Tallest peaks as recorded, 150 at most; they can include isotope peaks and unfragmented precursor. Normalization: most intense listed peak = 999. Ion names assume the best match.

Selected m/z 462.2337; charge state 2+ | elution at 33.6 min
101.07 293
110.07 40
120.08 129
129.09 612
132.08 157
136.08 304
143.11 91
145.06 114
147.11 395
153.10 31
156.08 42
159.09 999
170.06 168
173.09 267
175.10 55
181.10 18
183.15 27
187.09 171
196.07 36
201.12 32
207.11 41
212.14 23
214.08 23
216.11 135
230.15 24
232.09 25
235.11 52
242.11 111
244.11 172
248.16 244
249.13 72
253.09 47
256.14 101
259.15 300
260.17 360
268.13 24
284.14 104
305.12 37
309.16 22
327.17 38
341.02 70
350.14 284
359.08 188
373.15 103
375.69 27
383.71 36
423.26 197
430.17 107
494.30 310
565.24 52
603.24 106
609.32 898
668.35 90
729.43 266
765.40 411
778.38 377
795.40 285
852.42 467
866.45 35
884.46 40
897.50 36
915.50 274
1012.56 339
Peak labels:
136.08 → immonium Y
147.11 → y1
159.09 → immonium W
350.14 → internal-DAY
373.15 → internal-WDA
423.26 → y3
430.17 → b4
494.30 → y4
609.32 → y5
778.38 → y6-NH3
795.40 → y6
852.42 → y7
Proposed sequence: AGWDAYLK
Est. probability: 99%
Molecular formula: C44H62N10O12 | Monoisotopic mass: 922.4549 Da | Error: -2.2 ppm | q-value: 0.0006 | Measured neutral mass: 922.453 Da | Order taken from the database: Y6-L7

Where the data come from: Enzymatic digestion was performed using trypsin.